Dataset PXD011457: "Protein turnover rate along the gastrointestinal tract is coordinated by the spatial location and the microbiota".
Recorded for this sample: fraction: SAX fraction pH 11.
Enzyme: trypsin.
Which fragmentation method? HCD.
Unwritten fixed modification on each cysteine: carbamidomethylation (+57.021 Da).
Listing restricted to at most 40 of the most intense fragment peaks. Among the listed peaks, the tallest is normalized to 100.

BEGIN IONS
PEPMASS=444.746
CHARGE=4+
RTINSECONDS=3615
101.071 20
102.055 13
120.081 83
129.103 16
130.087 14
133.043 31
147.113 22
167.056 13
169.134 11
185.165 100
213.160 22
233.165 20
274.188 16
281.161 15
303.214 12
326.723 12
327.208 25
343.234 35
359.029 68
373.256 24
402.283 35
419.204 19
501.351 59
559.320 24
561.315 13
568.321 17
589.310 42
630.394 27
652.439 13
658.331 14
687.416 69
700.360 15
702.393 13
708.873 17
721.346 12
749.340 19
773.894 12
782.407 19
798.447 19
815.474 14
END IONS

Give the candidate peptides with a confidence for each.
VLFDRVACQGEVVRK - 99%

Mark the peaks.
101.07 (Q immonium); 102.06 (E immonium); 120.08 (F immonium); 129.10 (y1-18); 130.09 (y1-17); 133.04 (C(cam) immonium); 147.11 (y1); 185.17 (a2); 213.16 (b2); 303.21 (y2); 402.28 (y3); 419.20 (internal-FDR); 501.35 (y4); 630.39 (y5); 687.42 (y6); 700.36 (y12-17^2+); 708.87 (y12^2+); 773.89 (y13-17^2+); 782.41 (y13^2+); 798.45 (y7-17); 815.47 (y7)